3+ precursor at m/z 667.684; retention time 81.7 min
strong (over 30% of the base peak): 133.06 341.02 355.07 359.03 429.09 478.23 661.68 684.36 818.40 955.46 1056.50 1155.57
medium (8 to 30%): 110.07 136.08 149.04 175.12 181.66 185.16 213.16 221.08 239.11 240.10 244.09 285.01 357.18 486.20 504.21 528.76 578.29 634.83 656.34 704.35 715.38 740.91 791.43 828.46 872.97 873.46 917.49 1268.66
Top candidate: QQYTIVIVTHNMQQAAR (prob. 99%)
Elemental formula: C86H141N27O26S; Theoretical neutral mass: 2000.0262 Da; Explained intensity: 58%; From protein: Phosphate import ATP-binding protein PstB 1 (pstB1, P9WQL1); Position in protein: 196-212; Neutral mass: 2000.030 Da
Peak labels: 110.07: imm H; 136.08: imm Y; 175.12: y1; 185.16: int. IV-CO; 213.16: int. IV; 239.11: b2-H2O; 240.10: b2-NH3; 478.23: y8^2; 504.21: b4-NH3; 528.76: y9^2; 578.29: y10^2; 634.83: y11^2; 661.68: precursor-H2O^3; 684.36: y12^2; 704.35: y6; 715.38: b6-H2O; 740.91: y13^2; 791.43: y14^2; 818.40: y7; 828.46: b7-H2O; 872.97: y15^2; 873.46: y15^2 iso1; 955.46: y8; 1056.50: y9; 1155.57: y10; 1268.66: y11

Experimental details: The biological source of the sample is Mycobacterium tuberculosis H37Rv. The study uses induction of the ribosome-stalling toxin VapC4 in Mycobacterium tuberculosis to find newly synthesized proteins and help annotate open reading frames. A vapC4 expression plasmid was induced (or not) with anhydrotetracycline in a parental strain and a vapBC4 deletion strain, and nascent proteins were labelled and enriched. The proteins were cleaved with trypsin. Mass spectrometer: Orbitrap Eclipse.